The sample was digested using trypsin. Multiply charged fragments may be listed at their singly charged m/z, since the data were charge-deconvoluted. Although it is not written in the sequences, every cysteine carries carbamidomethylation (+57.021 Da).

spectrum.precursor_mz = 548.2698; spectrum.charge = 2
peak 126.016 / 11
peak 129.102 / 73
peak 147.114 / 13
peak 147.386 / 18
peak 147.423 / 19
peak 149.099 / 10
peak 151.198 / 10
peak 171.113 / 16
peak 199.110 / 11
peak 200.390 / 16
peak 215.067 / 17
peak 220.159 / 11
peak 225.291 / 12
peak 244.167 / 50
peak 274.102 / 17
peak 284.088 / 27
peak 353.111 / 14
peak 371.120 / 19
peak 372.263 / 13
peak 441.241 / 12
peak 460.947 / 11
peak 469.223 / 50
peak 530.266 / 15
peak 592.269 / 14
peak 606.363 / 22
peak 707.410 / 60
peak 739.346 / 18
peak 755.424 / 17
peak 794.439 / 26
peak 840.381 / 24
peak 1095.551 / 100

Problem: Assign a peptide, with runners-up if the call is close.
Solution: [Acetyl]-GDSSTSFKPK
Probability: 99%

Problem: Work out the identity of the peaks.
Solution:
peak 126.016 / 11 [?]
peak 129.102 / 73 [y1-18]
peak 147.114 / 13 [y1]
peak 147.386 / 18 [?]
peak 147.423 / 19 [?]
peak 149.099 / 10 [?]
peak 151.198 / 10 [?]
peak 171.113 / 16 [?]
peak 199.110 / 11 [?]
peak 200.390 / 16 [?]
peak 215.067 / 17 [b2]
peak 220.159 / 11 [?]
peak 225.291 / 12 [?]
peak 244.167 / 50 [y2]
peak 274.102 / 17 [a3]
peak 284.088 / 27 [b3-18]
peak 353.111 / 14 [?]
peak 371.120 / 19 [b4-18]
peak 372.263 / 13 [y3]
peak 441.241 / 12 [y8^2]
peak 460.947 / 11 [?]
peak 469.223 / 50 [?]
peak 530.266 / 15 [?]
peak 592.269 / 14 [?]
peak 606.363 / 22 [y5]
peak 707.410 / 60 [y6]
peak 739.346 / 18 [?]
peak 755.424 / 17 [?]
peak 794.439 / 26 [y7]
peak 840.381 / 24 [?]
peak 1095.551 / 100 [?]